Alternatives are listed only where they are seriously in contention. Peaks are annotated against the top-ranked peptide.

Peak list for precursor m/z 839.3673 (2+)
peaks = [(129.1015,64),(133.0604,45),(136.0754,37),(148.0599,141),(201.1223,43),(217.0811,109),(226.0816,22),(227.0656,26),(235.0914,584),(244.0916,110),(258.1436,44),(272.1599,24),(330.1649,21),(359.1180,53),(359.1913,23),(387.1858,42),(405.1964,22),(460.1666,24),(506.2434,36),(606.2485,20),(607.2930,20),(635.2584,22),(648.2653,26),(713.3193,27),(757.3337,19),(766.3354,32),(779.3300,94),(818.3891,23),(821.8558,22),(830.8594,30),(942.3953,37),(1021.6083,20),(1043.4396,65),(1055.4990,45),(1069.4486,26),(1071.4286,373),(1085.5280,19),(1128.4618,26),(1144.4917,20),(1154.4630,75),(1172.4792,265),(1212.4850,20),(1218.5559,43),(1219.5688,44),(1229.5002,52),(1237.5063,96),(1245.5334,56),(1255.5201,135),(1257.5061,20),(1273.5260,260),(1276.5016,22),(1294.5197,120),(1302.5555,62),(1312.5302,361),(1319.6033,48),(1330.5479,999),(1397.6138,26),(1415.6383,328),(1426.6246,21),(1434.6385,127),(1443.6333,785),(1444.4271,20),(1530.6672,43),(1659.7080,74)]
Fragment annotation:
  148.0599 y1 +E
  235.0914 y2 +S
  405.1964 y4 +GL
  506.2434 y5 +T
  607.2930 y6 +T
  1055.4990 y9 +RYE
  1218.5559 y10 +Y
  1319.6033 y11 +T
  1434.6385 y12 +D
  244.0916 b2 +DQ
  359.1180 b3 +D
  460.1666 b4 +T
  779.3300 b6 +YR
  942.3953 b7 +Y
  1071.4286 b8 +E
  1172.4792 b9 +T
  1273.5260 b10 +T
  1330.5479 b11 +G
  1443.6333 b12 +L
  1530.6672 b13 +S
  217.0811 y2-H2O
  330.1649 y3-H2O
  387.1858 y4-H2O
  226.0816 b2-H2O
  227.0656 b2-NH3
  1154.4630 b9-H2O
  1255.5201 b10-H2O
  1312.5302 b11-H2O
  713.3193 b12-H2O^2
  1043.4396 a8
  1144.4917 a9
  1245.5334 a10
  1302.5555 a11
  1415.6383 a12
  201.1223 int. LS
  258.1436 int. GLS
  272.1599 int. TGL
  359.1913 int. TGLS
  136.0754 imm Y
  1219.5688 y10 iso1
Top candidate: DQDTYRYETTGLSE
How sure: confident, 99%
Other contenders: none
PTMs: none | Formula: C70H104N18O30 | Calculated monoisotopic mass: 1676.7166 Da | Precursor error: +2.1 ppm | Bonds covered: 12 of 13 | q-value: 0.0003 | From protein: Syntaxin-binding protein 1 (STXBP2, F1MHC2) | Species: Bos taurus | Stretches of unproven order: D1-Q2

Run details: This one is from Bos taurus. Protease digestion: not performed.